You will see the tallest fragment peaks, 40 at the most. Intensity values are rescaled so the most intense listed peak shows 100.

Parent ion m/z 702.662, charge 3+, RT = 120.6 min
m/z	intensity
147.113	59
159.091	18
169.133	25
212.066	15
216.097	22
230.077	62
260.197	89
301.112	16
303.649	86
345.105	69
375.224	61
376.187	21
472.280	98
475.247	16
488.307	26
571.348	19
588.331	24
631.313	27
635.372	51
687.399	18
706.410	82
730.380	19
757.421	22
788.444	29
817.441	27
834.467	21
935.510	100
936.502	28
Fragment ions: 147.113 y1 +K | 260.197 y2 +L | 375.224 y3 +D | 488.307 y4 +I | 635.372 y5 +F | 706.410 y6 +A | 834.467 y7 +Q | 935.510 y8 +T | 230.077 b2 +DN | 345.105 b3 +D | 817.441 y7-NH3 | 212.066 b2-H2O | 216.097 internal-SQ | 301.112 internal-NDA | 376.187 internal-FID
Possible identities:
* DNDASQYETFTQAFIDLK, 99%
Modifications: none
Formula: C93H136N22O34
Matched intensity: 63%
Bond coverage: 10 of 17
Protein's organism: Streptococcus mutans
Neutral mass: 2104.964 Da
Probably co-isolated: M[Oxidation]LADLAVNDAAAFTVLADAAK [z=3] - 475.247 y5 | 588.331 y6 | 631.313 b6 | 687.399 y7 | 730.380 b7

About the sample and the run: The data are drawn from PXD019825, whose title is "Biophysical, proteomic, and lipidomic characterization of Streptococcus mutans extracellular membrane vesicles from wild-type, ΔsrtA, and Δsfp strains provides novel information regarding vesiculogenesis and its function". Sample from Streptococcus mutans serotype C. Sample details: material: cytoplasmic membrane; medium: Terleckyj defined medium; genotype: sfp deletion. Protease used: trypsin. Measured on Q Exactive HF.